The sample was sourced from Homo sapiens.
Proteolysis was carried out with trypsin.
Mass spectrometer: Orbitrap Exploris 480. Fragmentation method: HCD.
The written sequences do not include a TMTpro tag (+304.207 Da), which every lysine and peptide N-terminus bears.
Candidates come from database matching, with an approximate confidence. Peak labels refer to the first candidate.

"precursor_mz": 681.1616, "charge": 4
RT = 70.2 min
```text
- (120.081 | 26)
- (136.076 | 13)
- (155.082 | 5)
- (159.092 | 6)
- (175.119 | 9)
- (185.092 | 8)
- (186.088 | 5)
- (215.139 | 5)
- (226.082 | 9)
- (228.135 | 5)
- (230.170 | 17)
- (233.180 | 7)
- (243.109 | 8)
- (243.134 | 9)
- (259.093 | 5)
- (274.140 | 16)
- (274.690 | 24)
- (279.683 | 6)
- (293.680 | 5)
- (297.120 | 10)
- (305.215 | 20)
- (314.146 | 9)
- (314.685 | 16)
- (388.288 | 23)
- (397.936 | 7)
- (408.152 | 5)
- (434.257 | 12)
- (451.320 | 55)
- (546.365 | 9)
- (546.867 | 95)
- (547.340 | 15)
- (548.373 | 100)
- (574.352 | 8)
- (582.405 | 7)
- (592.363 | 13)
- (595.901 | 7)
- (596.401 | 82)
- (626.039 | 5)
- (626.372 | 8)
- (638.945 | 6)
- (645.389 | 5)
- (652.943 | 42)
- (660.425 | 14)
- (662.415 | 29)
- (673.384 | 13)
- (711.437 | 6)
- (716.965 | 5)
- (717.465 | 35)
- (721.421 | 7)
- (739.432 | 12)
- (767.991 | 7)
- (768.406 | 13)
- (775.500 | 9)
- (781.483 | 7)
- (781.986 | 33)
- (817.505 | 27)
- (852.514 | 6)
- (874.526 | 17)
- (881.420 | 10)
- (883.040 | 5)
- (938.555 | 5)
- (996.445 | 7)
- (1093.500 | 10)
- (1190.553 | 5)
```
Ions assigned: 451.320 (y1), 548.373 (y2), 274.690 (y2^2), 662.415 (y3), 775.500 (y4), 434.257 (b1), 547.340 (b2), 660.425 (b3), 546.867 (b4^2), 596.401 (b5^2), 652.943 (b6^2), 717.465 (b7^2), 781.986 (b8^2), 817.505 (b9^2), 874.526 (b10^2), 938.555 (b11^2), 645.389 (y3-NH3), 186.088 (int AN), 215.139 (int LE-CO), 228.135 (int IN), 243.109 (int NQ), 243.134 (int LE), 259.093 (int EE), 314.146 (int ANQ), 305.215 (tag ion)
ID: ELIKVLEEANQAINPK (0.99)
PTMs: only the fixed ones
Chemical formula: C104[13C]21H212N24[15N]6O35
Monoisotopic mass: 2720.6258 Da
Explained intensity: 65%
Source protein: Probable ATP-dependent RNA helicase DDX17 (DDX17, Q92841)
Residues: 532-547
Species: Homo sapiens
Order not shown by the fragments: none